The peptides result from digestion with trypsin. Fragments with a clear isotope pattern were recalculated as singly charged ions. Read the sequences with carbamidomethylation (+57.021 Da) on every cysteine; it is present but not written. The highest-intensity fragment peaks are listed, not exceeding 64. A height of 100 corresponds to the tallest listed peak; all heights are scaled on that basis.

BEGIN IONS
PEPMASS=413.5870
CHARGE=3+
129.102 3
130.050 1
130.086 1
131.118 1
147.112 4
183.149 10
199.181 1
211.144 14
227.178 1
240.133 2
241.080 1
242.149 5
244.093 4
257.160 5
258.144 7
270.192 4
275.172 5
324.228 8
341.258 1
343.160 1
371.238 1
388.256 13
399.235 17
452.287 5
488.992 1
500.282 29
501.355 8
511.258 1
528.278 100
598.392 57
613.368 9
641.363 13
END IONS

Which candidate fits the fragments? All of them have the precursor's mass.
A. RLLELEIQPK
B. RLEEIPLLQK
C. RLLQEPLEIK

Candidate B: RLEEIPLLQK. The b and y ions that match come to 2 for A, 8 for B and 2 for C.

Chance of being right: 99%
Annotated peaks:
mz,ion
147.112,y1
275.172,y2
388.256,y3
598.392,y5
270.192,b2
399.235,b3
528.278,b4
641.363,b5
129.102,y1-H2O
130.086,y1-NH3
257.160,y2-H2O
258.144,y2-NH3
371.238,a3
500.282,a4
613.368,a5
183.149,IP-CO internal
199.181,LL-CO internal
211.144,IP internal
227.178,LL internal
242.149,LQ internal
324.228,IPL internal
452.287,PLLQ internal